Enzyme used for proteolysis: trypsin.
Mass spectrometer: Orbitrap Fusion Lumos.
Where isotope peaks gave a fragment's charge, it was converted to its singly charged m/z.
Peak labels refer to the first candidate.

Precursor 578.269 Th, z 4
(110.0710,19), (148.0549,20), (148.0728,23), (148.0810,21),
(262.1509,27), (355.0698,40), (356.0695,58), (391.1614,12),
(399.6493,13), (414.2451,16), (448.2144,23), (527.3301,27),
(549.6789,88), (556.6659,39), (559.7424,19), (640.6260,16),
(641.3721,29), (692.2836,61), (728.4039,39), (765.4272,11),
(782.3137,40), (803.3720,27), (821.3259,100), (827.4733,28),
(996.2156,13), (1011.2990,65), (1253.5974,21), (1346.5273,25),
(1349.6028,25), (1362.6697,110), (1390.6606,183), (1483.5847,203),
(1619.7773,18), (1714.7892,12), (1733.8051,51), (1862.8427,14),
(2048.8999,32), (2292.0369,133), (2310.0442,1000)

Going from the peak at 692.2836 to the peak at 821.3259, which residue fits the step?
The residue matching the gap of 129.0423 is glutamate (E), residue mass 129.0426.

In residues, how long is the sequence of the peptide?
Residues: 20.

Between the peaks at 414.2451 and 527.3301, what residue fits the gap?
The gap equals 113.0850 and corresponds to leucine or isoleucine (L/I), which has a residue mass of 113.0841.

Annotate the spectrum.
262.1509,y2
448.2144,y4
692.2836,y6
821.3259,y7
1346.5273,y11
1483.5847,y12
414.2451,b4
527.3301,b5
641.3721,b6
728.4039,b7
827.4733,b8
1253.5974,b11
1390.6606,b12
1733.8051,b15
1862.8427,b16
640.6260,b17+++
2048.8999,b18
1362.6697,a12
2310.0442,precursor
110.0710,Imm-H

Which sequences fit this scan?
RVSALNSVHC[Carbamidomethyl]EHVEDEGESR
Posterior probability: 99%

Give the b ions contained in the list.
b4, b5, b6, b7, b8, b11, b12, b15, b16, b17 and b18.

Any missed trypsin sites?
Missed after R1; count 1.

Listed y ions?
y2, y4, y6, y7, y11 and y12.

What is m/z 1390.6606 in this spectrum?
It is b12 at m/z 1390.6606: the first 12 residues (RVSALNSVHCEH), charge 1+.